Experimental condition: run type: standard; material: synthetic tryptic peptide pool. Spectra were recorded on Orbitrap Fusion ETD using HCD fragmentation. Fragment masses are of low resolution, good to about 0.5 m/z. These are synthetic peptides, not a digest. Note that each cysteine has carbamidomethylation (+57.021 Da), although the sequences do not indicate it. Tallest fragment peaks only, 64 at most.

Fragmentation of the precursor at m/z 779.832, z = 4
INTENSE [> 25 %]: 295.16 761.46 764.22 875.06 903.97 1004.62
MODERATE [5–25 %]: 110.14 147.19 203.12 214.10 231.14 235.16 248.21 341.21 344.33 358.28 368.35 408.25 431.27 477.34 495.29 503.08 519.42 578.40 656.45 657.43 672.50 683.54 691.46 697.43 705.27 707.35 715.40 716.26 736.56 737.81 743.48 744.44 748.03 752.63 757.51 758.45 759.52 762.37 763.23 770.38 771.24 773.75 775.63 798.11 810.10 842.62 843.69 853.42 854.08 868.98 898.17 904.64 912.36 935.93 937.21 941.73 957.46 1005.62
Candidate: M[Oxidation]M[Oxidation]LSPDQAADSDHPSSAHSDPESLGGTDTK
Probability correct: 0.99
Alternative assignments: none found
Intensity explained: 47%
Backbone bonds with an ion: 11 of 29
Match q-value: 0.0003
Neutral mass: 3115.299 Da
Residues the ladder does not order: P5-D6, Q7-H13, P14-A17, H18-D20, P21-S23, G25-D28
Annotation: 110.14 imm(H); 147.19 y1; 248.21 y2; 295.16 b2; 408.25 b3; 477.34 b4-H2O; 495.29 b4; 503.08 y10++; 578.40 y6; 672.50 y13++; 691.46 y7; 707.35 b6; 761.46 y23+++ or y8-NH3; 775.63 precursor-H2O++++; 843.69 y17++; 875.06 y26+++; 903.97 y27+++; 957.46 b28+++; 1004.62 y10; 1005.62 y10 isotope